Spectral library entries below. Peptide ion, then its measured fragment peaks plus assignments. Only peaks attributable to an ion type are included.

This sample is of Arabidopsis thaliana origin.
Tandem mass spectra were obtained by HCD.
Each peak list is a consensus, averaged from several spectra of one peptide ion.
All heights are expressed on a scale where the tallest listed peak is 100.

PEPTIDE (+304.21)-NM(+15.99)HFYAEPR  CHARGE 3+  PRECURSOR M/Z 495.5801
[110.07,100%] = Imm-H
[136.08,10%] = Imm-Y
[158.09,6%] = y1-NH3
[175.12,23%] = y1
[255.14,26%] = y2-NH3
[272.17,55%] = y2
[391.25,4%] = a1
[419.25,38%] = b1
[472.26,7%] = y4
[502.29,21%] = b2-CH4SO
[566.29,6%] = b2
[635.31,14%] = y5
[782.38,9%] = y6
Probability correct: 0.99

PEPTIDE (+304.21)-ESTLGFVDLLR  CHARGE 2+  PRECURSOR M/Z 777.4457
[158.09,15%] = y1-NH3
[175.12,100%] = y1
[177.10,10%] = internal GF-CO
[199.18,13%] = internal LL-CO
[201.12,6%] = internal DL-CO
[205.10,8%] = internal GF
[227.18,6%] = internal LL
[229.12,6%] = internal DL
[271.18,21%] = y2-NH3
[288.20,12%] = y2
[304.17,5%] = internal GFV
[318.18,5%] = internal LGF
[328.19,6%] = internal VDL
[362.17,10%] = internal FVD
[384.26,8%] = y3-NH3
[401.29,96%] = y3
[406.26,6%] = a1
[419.19,11%] = internal GFVD
[434.25,36%] = b1
[493.29,4%] = a2
[499.29,7%] = y4-NH3
[503.27,5%] = b2-H2O
[516.31,9%] = y4
[521.28,10%] = b2
[594.34,4%] = a3
[604.32,11%] = b3-H2O
[615.38,5%] = y5
[622.33,13%] = b3
[707.42,4%] = a4
[735.42,7%] = b4
[762.45,5%] = y6
[792.44,23%] = b5
[819.47,18%] = y7
[911.51,6%] = a6
[932.56,9%] = y8
[939.51,9%] = b6
[1033.60,6%] = y9
[1120.64,15%] = y10
[1153.60,6%] = b8
Probability correct: 0.99

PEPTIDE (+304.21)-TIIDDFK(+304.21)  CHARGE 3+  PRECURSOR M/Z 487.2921
[305.21,16%] = cleaved tag
[344.15,5%] = internal IDD
[406.26,100%] = b1
[451.32,88%] = y1
[491.35,23%] = a2
[501.33,33%] = b2-H2O
[519.34,63%] = b2
[581.37,7%] = y2-NH3
[598.39,16%] = y2
[632.43,13%] = b3
[747.45,6%] = b4
[862.48,14%] = b5
Probability correct: 0.99